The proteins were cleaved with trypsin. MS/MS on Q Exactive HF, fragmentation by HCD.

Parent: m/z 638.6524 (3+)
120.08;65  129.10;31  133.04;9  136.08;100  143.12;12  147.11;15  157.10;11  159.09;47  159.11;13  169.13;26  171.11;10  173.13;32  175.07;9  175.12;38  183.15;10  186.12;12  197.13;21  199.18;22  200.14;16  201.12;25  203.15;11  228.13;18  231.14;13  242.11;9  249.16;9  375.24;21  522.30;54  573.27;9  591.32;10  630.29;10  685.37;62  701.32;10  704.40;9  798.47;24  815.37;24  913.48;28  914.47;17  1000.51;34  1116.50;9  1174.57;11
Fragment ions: 120.08 [immonium F]; 136.08 [immonium Y]; 157.10 [a2]; 173.13 [int TV-CO]; 175.12 [y1]; 201.12 [int TV]; 228.13 [int VGA]; 242.11 [b3]; 375.24 [y3]; 522.30 [y4]; 573.27 [b6]; 630.29 [b7]; 685.37 [y5]; 701.32 [b8]; 815.37 [b9]; 913.48 [y7]; 1000.51 [y8]; 1116.50 [b12]
Proposed sequence: SPGMTVGANVSDLYFSLR (prob. 99%)
Mods: none
Intensity explained: 61%
Cleavages seen: 12 of 17
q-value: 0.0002